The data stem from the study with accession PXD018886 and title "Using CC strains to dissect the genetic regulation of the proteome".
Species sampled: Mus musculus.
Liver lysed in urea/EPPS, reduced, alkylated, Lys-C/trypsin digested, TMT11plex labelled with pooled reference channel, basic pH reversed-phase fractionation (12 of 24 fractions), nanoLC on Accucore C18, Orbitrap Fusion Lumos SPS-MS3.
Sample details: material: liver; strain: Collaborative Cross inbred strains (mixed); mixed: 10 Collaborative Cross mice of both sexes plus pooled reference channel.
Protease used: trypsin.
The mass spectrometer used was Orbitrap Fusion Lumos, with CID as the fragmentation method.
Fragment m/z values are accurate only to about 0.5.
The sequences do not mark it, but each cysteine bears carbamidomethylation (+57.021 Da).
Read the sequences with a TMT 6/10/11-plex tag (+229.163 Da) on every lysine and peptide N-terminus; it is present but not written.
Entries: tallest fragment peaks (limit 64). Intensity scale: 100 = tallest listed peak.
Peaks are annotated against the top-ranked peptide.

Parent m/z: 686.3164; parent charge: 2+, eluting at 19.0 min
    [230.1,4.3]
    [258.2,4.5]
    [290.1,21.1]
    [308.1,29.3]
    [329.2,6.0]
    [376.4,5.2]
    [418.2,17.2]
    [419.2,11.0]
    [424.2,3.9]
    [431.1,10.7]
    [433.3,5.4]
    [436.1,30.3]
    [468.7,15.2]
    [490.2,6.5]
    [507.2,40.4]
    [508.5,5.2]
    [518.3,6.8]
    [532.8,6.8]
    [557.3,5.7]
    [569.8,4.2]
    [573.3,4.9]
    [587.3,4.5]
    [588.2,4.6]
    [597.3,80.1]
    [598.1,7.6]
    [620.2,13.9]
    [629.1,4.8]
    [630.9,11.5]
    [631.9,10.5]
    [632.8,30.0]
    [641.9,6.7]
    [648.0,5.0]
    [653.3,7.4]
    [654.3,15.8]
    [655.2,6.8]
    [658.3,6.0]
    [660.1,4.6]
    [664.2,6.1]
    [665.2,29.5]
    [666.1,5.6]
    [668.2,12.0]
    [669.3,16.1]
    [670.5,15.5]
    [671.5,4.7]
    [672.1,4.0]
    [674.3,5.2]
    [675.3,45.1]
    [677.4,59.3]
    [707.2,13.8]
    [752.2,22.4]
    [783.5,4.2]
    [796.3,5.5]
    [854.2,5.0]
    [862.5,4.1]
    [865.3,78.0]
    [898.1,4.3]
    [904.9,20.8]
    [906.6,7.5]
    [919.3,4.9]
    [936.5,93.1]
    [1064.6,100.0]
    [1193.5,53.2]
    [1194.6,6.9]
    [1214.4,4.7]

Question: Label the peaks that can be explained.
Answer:
308.1: y2 +EC
436.1: y3 +Q
507.2: y4 +A
620.2: y5 +L
707.2: y6 +S
518.3: b2 +CQ
665.2: b3 +F
752.2: b4 +S
865.3: b5 +L
936.5: b6 +A
1064.6: b7 +Q
1193.5: b8 +E
290.1: y2-H2O
919.3: b6-NH3
490.2: a2
677.4: precursor-H2O(2+)
666.1: b3 13C
1194.6: b8 13C

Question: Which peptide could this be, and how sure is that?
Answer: CQFSLAQEC
Certainty: confident
Close rivals: none

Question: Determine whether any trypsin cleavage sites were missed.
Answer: No, none.

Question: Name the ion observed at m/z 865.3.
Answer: The signal at m/z 865.3 is annotated b5: the first 5 residues (CQFSL), charge 1+.